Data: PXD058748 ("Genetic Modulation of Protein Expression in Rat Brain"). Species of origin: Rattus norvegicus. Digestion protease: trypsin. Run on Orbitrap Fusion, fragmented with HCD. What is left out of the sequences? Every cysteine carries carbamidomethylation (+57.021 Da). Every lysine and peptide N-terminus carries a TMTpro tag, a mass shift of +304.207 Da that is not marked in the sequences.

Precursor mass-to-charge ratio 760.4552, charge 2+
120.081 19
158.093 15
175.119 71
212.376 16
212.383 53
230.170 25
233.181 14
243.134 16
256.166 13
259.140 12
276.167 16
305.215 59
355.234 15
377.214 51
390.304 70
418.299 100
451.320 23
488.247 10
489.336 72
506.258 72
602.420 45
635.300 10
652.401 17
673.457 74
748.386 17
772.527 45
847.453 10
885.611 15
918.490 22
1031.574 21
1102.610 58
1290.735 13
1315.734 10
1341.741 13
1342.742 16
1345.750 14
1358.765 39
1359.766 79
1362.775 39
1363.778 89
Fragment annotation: y1+ +R = 175.119, y2+ +T = 276.167, y3+ +T = 377.214, y4+ +E = 506.258, y5+ +E = 635.300, y6+ +L = 748.386, y7+ +V = 847.453, y8+ +A = 918.490, y9+ +I = 1031.574, y10+ +A = 1102.610, b1+ +I = 418.299, b2+ +A = 489.336, b3+ +I = 602.420, b4+ +A = 673.457, b5+ +V = 772.527, b6+ +L = 885.611, y1-NH3+ = 158.093, y2-NH3+ = 259.140, y4-H2O+ = 488.247, a1+ = 390.304, LE internal = 243.134, AIA internal = 256.166, AIAV internal = 355.234, cleaved tag = 305.215
Proposed peptide: IAIAVLEETTR
How sure: 99%
Chemical formula: C61[13C]7H119N15[15N]2O21
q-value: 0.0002
Taxon: Rattus norvegicus
Neutral mass: 1518.896 Da